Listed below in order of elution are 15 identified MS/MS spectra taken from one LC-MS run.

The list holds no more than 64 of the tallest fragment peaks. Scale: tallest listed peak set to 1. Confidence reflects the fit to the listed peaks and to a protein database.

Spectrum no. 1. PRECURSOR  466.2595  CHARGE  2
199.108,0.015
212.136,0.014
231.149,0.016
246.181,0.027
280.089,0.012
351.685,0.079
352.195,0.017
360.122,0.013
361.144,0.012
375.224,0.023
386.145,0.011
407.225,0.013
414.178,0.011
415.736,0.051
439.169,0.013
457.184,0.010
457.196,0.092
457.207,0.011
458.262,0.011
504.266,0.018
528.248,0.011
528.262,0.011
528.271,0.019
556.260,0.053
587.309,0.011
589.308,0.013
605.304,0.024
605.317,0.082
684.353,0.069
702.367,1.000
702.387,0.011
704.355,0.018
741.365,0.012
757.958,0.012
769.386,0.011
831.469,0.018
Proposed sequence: TKPTEEVK [confident]
Calculated monoisotopic mass: 930.5022 Da
Matched intensity: 83%
Order taken from the database: V7-K8
Fragment assignments:
246.181	y2
375.224	y3
504.266	y4
605.317	y5
702.367	y6
351.685	y6(2+)
415.736	y7(2+)
587.309	y5-H2O
684.353	y6-H2O
407.225	y7-NH3(2+)
199.108	internal PT
457.196	internal PTEE
556.260	internal PTEEV

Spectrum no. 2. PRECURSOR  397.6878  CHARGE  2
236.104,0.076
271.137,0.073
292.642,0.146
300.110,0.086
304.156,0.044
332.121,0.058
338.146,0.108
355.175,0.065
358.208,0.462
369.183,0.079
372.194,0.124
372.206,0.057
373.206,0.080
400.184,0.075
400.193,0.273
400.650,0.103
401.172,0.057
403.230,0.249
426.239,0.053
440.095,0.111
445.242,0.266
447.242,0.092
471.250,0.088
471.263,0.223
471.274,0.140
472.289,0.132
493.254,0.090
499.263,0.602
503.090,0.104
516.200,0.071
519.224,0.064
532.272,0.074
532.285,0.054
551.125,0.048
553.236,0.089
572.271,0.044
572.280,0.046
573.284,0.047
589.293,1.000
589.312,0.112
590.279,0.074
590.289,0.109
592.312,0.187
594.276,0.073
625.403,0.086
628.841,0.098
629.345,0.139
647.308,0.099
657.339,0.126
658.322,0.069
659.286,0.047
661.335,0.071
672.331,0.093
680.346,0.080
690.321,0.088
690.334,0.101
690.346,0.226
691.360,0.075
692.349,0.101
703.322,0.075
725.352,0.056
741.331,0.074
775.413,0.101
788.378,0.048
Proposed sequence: DSFSPNK [probable]
Calculated monoisotopic mass: 793.3606 Da
Matched intensity: 14%
Order taken from the database: D1-S2, P5-K7
Fragment assignments:
358.208	y3
445.242	y4
592.312	y5
661.335	y6-H2O
332.121	b3-H2O
516.200	b5-H2O

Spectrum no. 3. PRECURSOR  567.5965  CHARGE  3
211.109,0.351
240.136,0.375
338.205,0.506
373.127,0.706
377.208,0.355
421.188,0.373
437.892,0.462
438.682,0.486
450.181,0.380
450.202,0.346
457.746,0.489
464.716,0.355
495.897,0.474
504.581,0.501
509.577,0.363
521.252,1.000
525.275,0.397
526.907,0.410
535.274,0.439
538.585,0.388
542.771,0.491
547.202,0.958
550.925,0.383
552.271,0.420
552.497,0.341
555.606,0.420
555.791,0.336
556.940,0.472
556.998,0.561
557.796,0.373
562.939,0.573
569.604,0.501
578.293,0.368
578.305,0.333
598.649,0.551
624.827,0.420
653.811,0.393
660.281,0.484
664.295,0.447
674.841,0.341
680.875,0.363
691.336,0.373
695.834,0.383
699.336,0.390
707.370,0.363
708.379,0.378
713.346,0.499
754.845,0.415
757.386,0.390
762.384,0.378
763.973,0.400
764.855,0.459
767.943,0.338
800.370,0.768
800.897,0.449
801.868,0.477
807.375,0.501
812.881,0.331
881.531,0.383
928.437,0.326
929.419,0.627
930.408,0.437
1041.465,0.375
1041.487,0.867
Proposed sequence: SSENEIIENDANTHK [probable]
Calculated monoisotopic mass: 1699.7649 Da
Matched intensity: 20%
Order taken from the database: N4-E5, E8-K15
Fragment assignments:
464.716	y8(2+)
1041.487	y9
521.252	y9(2+)
699.336	y12(2+)
509.577	y13(3+)
807.375	y14(2+)
538.585	y14(3+)
547.202	b5
660.281	b6
754.845	y13-H2O(2+)

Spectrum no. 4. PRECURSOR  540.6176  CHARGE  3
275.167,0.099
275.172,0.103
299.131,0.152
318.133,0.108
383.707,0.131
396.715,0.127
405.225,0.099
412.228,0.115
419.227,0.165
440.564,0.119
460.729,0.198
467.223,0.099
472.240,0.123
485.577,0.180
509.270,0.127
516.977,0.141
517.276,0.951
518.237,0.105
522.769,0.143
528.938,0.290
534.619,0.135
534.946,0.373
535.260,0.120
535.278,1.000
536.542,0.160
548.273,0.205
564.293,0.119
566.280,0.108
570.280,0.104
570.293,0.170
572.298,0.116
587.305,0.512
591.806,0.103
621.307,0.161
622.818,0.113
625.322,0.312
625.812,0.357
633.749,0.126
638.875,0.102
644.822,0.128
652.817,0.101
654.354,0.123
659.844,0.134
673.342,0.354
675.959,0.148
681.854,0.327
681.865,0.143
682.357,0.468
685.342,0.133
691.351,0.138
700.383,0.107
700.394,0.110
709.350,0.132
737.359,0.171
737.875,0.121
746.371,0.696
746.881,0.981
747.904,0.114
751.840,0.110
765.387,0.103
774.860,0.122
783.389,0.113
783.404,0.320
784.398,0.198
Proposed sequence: KEITDLHEEIHAGK [confident]
Calculated monoisotopic mass: 1618.8315 Da
Matched intensity: 45%
Order taken from the database: T4-D5, A12-G13
Fragment assignments:
275.172	y3
412.228	y4
654.354	y6
783.404	y7
460.729	y8(2+)
517.276	y9(2+)
625.322	y11(2+)
681.854	y12(2+)
746.371	y13(2+)
587.305	b5
700.383	b6
419.227	b7(2+)
548.273	b9(2+)
673.342	b11(2+)
737.359	b13(2+)
765.387	y7-H2O
566.280	y10-NH3(2+)
737.875	y13-NH3(2+)
570.280	b5-NH3
534.619	p-H2O(3+)
534.946	p-NH3(3+)
467.223	internal TDLH
682.357	y12(2+) iso1

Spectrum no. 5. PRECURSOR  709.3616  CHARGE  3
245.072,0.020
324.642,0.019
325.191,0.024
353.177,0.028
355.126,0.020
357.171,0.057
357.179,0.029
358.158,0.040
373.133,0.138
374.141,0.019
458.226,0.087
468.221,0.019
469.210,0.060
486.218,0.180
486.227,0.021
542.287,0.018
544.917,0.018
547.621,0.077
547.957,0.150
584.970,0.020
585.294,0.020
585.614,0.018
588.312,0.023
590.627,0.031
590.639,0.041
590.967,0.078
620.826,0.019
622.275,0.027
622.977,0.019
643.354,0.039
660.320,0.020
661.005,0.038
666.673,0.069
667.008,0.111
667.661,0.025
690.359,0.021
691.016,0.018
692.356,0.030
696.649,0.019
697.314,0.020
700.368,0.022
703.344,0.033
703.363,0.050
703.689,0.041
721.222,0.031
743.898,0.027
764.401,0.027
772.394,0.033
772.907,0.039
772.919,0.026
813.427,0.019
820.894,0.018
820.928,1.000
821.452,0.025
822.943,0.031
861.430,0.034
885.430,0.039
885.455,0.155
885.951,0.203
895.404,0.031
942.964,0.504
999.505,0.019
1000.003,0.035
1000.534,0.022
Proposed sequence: GAIDEPGSNNIINRGENISR [probable]
Calculated monoisotopic mass: 2125.0512 Da
Matched intensity: 63%
Order taken from the database: G1-A2, N10-R20
Fragment assignments:
643.354	y11(2+)
700.368	y12(2+)
743.898	y13(2+)
772.394	y14(2+)
820.928	y15(2+)
885.455	y16(2+)
942.964	y17(2+)
999.505	y18(2+)
666.673	y18(3+)
357.179	b4
486.218	b5
813.427	y7-H2O
622.275	b7-H2O
458.226	a5
703.363	p-H2O(3+)
703.689	p-NH3(3+)
667.008	y18(3+) iso1
885.951	y16(2+) iso1
1000.003	y18(2+) iso1

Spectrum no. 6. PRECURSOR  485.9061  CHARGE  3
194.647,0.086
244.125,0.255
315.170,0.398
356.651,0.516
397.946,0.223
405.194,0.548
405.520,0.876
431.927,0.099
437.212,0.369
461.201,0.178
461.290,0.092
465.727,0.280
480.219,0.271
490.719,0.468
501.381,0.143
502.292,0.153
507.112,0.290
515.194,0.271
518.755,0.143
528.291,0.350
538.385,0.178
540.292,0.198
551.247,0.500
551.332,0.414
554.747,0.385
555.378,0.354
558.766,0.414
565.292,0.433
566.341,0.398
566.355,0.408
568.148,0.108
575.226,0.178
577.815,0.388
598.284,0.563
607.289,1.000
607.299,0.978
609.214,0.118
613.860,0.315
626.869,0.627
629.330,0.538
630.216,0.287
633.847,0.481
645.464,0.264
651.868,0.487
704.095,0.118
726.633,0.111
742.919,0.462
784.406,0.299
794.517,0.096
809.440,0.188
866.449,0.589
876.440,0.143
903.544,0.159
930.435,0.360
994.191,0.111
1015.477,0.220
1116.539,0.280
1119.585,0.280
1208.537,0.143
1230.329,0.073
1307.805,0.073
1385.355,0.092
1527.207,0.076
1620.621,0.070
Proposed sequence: LEPWGM[Oxidation]SVDHLR [probable]
Calculated monoisotopic mass: 1454.6976 Da
Matched intensity: 23%
Order taken from the database: L1-E2, M6-V8, D9-R12
Fragment assignments:
540.292	y4
437.212	y7(2+)
930.435	y8
465.727	y8(2+)
1116.539	y9
558.766	y9(2+)
607.289	y10(2+)
405.194	y10(3+)
866.449	y8-CH4SO
598.284	y10-H2O(2+)

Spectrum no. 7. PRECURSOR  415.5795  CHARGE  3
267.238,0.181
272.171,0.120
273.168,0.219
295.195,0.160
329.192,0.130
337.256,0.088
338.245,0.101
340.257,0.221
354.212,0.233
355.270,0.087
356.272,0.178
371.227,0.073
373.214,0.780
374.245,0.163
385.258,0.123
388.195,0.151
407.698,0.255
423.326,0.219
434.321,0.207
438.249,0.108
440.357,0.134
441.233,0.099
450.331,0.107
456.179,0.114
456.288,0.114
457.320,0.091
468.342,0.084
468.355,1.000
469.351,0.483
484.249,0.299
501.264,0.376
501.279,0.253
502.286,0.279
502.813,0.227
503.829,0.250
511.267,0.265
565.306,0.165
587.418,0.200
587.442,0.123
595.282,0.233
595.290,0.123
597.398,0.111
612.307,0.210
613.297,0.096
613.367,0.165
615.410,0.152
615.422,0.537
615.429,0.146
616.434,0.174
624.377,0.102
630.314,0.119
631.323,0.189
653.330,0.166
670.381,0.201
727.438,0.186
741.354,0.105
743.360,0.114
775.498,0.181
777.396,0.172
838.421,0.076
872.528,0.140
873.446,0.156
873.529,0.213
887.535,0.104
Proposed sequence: KLIIFEQTPR [confident]
Calculated monoisotopic mass: 1243.7289 Da
Matched intensity: 41%
Order taken from the database: K1-L2, P9-R10
Fragment assignments:
272.171	y2
373.214	y3
501.279	y4
630.314	y5
777.396	y6
502.286	y8(2+)
355.270	b3
468.355	b4
615.422	b5
872.528	b7
484.249	y4-NH3
612.307	y5-H2O
613.297	y5-NH3
873.446	y7-NH3
337.256	b3-H2O
338.245	b3-NH3
727.438	b6-NH3
440.357	a4
340.257	internal LII
374.245	internal IIF

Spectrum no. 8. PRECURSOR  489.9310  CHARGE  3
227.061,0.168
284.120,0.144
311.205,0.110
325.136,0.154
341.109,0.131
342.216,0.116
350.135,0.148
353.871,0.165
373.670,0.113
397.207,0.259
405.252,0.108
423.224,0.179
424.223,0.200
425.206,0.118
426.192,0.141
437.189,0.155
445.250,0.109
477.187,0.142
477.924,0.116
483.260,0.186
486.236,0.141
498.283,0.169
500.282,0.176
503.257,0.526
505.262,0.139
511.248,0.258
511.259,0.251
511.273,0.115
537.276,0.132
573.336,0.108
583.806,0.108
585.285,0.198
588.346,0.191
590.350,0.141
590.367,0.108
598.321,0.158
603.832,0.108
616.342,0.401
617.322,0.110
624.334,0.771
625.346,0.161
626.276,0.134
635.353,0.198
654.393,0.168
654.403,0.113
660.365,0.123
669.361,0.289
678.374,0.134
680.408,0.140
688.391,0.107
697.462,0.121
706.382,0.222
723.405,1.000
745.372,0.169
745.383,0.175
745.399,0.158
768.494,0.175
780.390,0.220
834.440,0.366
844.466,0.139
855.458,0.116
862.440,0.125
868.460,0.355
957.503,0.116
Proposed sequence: KYPNLEVLNSYK [confident]
Calculated monoisotopic mass: 1466.7769 Da
Matched intensity: 39%
Order taken from the database: K1-N4, S10-K12
Fragment assignments:
397.207	y3
511.248	y4
624.334	y5
723.405	y6
483.260	y8(2+)
503.257	b4
616.342	b5
745.383	b6
844.466	b7
706.382	y6-NH3
834.440	y7-H2O
486.236	b4-NH3
598.321	b5-H2O
588.346	a5

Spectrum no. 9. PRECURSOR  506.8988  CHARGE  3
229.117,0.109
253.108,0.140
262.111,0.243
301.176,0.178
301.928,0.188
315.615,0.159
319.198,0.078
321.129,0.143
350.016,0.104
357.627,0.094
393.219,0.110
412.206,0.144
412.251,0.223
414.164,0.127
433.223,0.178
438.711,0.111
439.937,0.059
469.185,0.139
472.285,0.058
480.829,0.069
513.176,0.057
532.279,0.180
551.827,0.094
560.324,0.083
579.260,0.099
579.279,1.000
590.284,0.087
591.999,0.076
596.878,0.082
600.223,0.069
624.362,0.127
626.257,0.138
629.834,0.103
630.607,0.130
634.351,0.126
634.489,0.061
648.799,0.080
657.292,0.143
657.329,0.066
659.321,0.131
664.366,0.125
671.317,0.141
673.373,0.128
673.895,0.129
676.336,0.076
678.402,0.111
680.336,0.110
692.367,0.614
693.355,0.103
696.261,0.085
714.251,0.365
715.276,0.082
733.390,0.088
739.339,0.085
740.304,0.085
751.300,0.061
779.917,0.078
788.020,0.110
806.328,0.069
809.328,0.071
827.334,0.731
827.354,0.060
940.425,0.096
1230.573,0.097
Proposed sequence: SNHEMDLLMEATK [probable]
Calculated monoisotopic mass: 1517.6854 Da
Matched intensity: 38%
Order taken from the database: S1-N2, H3-D6, M9-E10, A11-K13
Fragment assignments:
319.198	y3
579.279	y5
692.367	y6
659.321	y11(2+)
714.251	b6
357.627	b6(2+)
827.334	b7
414.164	b7(2+)
940.425	b8
321.129	b3-H2O
809.328	b7-H2O
513.176	internal HEMD

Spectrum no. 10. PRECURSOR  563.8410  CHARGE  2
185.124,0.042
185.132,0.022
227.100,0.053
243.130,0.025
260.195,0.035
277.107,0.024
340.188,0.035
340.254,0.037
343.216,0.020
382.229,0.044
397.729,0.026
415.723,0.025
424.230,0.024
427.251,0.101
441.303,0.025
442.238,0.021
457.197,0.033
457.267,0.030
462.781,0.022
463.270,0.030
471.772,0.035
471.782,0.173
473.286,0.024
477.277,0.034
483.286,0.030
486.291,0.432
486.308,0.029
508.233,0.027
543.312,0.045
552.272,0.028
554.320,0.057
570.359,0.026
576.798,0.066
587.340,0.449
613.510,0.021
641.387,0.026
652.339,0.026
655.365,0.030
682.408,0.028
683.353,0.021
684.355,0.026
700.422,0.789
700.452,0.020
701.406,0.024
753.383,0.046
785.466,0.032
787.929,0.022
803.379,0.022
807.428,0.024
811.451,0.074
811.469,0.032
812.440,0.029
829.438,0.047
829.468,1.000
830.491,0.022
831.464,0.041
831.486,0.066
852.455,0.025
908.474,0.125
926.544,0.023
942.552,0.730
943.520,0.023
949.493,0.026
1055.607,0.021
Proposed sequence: AIIEITPEIK [confident]
Calculated monoisotopic mass: 1125.6645 Da
Matched intensity: 72%
Order taken from the database: A1-I2, P7-E8, I9-K10
Fragment assignments:
260.195	y2
486.291	y4
587.340	y5
700.422	y6
829.468	y7
942.552	y8
471.782	y8(2+)
185.132	b2
427.251	b4
641.387	b6
682.408	y6-H2O
811.451	y7-H2O
812.440	y7-NH3
462.781	y8-H2O(2+)
463.270	y8-NH3(2+)
340.188	internal PEI
457.267	internal IEIT

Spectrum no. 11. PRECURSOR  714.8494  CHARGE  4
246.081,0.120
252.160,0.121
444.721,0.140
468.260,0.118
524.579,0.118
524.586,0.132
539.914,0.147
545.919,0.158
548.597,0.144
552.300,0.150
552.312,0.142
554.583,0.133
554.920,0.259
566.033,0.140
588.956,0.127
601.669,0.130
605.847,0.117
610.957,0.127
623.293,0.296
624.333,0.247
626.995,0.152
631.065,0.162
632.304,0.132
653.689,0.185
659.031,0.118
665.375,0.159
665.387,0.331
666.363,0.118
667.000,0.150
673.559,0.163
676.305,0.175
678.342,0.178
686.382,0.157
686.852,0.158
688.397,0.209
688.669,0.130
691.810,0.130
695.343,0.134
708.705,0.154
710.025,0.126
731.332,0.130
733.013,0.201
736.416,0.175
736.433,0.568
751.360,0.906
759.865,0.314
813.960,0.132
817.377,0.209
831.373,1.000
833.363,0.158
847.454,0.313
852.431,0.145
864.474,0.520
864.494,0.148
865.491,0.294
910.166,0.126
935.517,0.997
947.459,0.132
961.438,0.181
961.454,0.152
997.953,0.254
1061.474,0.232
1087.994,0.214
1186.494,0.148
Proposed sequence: LYENHADRIPYEC[Carbamidomethyl]PYAQAIEIYK [probable]
Calculated monoisotopic mass: 2855.3589 Da
Matched intensity: 40%
Order taken from the database: L1-E12, P14-Y15, E20-K23
Fragment assignments:
552.300	y4
665.387	y5
736.416	y6
864.474	y7
935.517	y8
468.260	y8(2+)
678.342	y11(2+)
751.360	b12(2+)
831.373	b13(2+)
554.583	b13(3+)
961.438	b15(2+)
731.332	b18(3+)
847.454	y7-NH3
1087.994	b18-NH3(2+)
554.920	b13(3+) iso1

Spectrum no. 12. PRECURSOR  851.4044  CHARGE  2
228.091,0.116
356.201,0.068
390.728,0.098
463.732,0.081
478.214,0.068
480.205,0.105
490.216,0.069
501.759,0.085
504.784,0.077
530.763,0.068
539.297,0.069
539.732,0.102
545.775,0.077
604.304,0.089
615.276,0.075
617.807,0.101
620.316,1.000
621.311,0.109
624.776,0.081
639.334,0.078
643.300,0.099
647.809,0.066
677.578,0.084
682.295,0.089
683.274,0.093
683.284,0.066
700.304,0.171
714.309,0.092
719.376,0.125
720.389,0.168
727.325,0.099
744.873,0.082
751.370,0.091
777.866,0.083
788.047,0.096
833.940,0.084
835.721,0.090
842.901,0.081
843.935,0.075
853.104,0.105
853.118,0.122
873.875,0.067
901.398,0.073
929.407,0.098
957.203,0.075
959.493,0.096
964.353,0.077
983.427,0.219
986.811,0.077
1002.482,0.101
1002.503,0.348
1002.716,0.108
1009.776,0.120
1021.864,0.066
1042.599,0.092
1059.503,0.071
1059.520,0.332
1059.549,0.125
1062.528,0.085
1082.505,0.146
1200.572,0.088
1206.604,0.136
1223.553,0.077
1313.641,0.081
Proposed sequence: FFNSFGPGEVPGQYR [probable]
Calculated monoisotopic mass: 1700.7947 Da
Matched intensity: 41%
Order taken from the database: F2-S4, P7-E9, P11-R15
Fragment assignments:
620.316	y5
719.376	y6
1002.503	y9
501.759	y9(2+)
1059.520	y10
1206.604	y11
777.866	y14(2+)
643.300	b5
700.304	b6
983.427	b9
1082.505	b10
478.214	b4-H2O
682.295	b6-H2O
683.284	b6-NH3
842.901	p-NH3(2+)

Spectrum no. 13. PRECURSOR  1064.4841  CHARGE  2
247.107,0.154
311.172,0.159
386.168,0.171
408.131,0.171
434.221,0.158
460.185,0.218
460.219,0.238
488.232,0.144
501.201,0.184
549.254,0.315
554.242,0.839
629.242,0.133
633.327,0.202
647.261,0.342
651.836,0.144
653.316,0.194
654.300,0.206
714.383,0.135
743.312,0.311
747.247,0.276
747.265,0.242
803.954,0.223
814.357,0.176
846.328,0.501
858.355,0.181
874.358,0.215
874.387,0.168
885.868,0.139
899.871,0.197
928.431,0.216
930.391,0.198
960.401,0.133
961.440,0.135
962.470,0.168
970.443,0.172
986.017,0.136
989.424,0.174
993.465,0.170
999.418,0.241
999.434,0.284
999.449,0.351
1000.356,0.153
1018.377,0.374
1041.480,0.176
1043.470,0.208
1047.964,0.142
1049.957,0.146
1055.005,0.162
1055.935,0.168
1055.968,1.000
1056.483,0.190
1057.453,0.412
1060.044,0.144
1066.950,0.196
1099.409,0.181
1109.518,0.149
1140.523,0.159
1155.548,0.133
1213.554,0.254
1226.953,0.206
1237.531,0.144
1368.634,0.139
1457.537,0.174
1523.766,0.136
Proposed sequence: TSQNSELNNMQDLVEDYK [probable]
Calculated monoisotopic mass: 2126.9426 Da
Matched intensity: 27%
Order taken from the database: T1-S2, Q3-E6, M10-L13, E15-K18
Fragment assignments:
554.242	y4
653.316	y5
1140.523	y9
1368.634	y11
970.443	y16(2+)
647.261	b6
874.387	b8
1237.531	y10-NH3
961.440	y16-H2O(2+)
501.201	b5-NH3
629.242	b6-H2O
743.312	b7-NH3
1055.968	p-NH3(2+)

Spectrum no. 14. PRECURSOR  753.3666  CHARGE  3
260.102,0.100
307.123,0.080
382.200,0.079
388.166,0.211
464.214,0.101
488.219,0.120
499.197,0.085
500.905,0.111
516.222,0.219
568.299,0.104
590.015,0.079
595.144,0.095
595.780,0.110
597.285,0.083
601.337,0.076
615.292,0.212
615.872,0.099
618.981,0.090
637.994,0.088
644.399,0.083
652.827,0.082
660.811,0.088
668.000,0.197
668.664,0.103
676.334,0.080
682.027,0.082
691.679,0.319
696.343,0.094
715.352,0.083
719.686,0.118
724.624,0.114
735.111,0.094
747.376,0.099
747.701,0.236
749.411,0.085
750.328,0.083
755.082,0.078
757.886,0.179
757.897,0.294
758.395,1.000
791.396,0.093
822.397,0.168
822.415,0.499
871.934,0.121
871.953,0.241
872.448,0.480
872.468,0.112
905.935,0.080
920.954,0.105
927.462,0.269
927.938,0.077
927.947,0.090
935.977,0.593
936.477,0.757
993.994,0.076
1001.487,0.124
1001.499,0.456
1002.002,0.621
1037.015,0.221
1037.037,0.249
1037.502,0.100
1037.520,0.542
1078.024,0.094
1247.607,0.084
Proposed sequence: NAAMQVEPLGNSATWHVFGTK [probable]
Calculated monoisotopic mass: 2257.0950 Da
Matched intensity: 57%
Order taken from the database: N1-A2, P8-L9, N11-K21
Fragment assignments:
1247.607	y11
652.827	y12(2+)
757.886	y14(2+)
822.415	y15(2+)
871.953	y16(2+)
935.977	y17(2+)
1001.499	y18(2+)
668.000	y18(3+)
1037.015	y19(2+)
691.679	y19(3+)
388.166	b4
516.222	b5
615.292	b6
927.462	y17-NH3(2+)
499.197	b5-NH3
597.285	b6-H2O
936.477	b9-H2O
747.376	p-H2O(3+)
747.701	p-NH3(3+)
488.219	internal MQVE
872.448	y16(2+) iso1
1002.002	y18(2+) iso1
1037.520	y19(2+) iso1

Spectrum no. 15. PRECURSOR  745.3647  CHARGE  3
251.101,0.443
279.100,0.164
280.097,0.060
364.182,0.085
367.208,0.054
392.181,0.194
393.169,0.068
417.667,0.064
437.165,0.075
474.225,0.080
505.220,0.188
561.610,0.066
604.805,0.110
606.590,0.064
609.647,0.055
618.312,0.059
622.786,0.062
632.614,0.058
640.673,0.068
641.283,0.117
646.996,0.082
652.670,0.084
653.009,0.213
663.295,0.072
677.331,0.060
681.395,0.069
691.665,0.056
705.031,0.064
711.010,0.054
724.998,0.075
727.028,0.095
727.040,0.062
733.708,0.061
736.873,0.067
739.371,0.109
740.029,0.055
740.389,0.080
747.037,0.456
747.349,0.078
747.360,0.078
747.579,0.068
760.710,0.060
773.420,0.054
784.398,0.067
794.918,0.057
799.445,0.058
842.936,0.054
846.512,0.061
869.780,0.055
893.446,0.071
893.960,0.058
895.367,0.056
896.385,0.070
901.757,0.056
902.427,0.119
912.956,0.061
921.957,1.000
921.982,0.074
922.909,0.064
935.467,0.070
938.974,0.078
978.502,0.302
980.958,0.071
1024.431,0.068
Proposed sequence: DYIGTDLIHTDGTTLLGADDK [probable]
Calculated monoisotopic mass: 2233.0750 Da
Matched intensity: 43%
Order taken from the database: D1-Y2, D6-D11, G12-L15, A18-K21
Fragment assignments:
505.220	y5
618.312	y6
842.936	y16(2+)
893.446	y17(2+)
921.957	y18(2+)
978.502	y19(2+)
652.670	y19(3+)
279.100	b2
392.181	b3
622.786	b11(2+)
893.960	b17(2+)
912.956	y18-H2O(2+)
251.101	a2
364.182	a3
739.371	p-H2O(3+)

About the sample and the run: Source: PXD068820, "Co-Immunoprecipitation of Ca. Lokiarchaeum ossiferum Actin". The specimen is from Candidatus Lokiarchaeum ossiferum. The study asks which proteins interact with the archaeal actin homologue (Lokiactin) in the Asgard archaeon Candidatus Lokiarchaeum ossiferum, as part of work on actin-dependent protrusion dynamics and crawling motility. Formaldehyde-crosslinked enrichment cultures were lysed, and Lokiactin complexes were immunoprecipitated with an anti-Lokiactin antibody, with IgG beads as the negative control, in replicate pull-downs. Sample details: material: formaldehyde-crosslinked cell lysate; treatment: anti-Lokiactin antibody pull-down; extract: immunoprecipitation, on-bead digest. The digesting enzyme was trypsin. MS instrument: timsTOF HT.